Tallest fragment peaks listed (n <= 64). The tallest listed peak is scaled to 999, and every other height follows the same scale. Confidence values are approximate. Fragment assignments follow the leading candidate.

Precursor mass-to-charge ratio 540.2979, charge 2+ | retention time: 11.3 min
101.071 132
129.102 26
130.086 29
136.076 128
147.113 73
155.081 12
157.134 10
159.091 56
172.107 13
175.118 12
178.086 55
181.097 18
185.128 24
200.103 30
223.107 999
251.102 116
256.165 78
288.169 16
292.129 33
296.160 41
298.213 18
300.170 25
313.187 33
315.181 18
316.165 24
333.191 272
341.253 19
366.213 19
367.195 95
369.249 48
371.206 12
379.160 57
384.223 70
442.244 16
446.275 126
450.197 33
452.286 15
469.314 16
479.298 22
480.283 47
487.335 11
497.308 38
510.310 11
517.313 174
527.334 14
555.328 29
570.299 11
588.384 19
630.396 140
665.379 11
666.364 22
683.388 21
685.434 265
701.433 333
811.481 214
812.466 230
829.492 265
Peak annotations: y1+ +K 147.11 | y2+ +W 333.19 | y3+ +L 446.28 | y4+ +A 517.31 | y5+ +L 630.40 | y6+ +A 701.43 | y7+ +Q 829.49 | b2+ +SY 251.10 | b3+ +Q 379.16 | b4+ +A 450.20 | y1-H2O+ 129.10 | y1-NH3+ 130.09 | y2-H2O+ 315.18 | y2-NH3+ 316.17 | y7-NH3+ 812.47 | a2+ 223.11 | int AL-CO 157.13 | int QA-CO 172.11 | int AL 185.13 | int QA 200.10 | int ALA 256.17 | int YQ 292.13 | int LAL 298.21 | int LW 300.17 | int QAL 313.19 | int ALAL 369.25 | int ALW 371.21 | int QALA 384.22 | immonium Q 101.07 | immonium Y 136.08 | immonium W 159.09
Potential peptides: {"SYQALALWK": "near certain"}
Modified residues: none
Precursor error: +0.1 ppm
Observed mass: 1078.581 Da

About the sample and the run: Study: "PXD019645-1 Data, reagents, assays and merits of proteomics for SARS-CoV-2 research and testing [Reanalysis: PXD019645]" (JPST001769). Digestion of the proteins employed trypsin. The spectra were recorded on Orbitrap Fusion Lumos.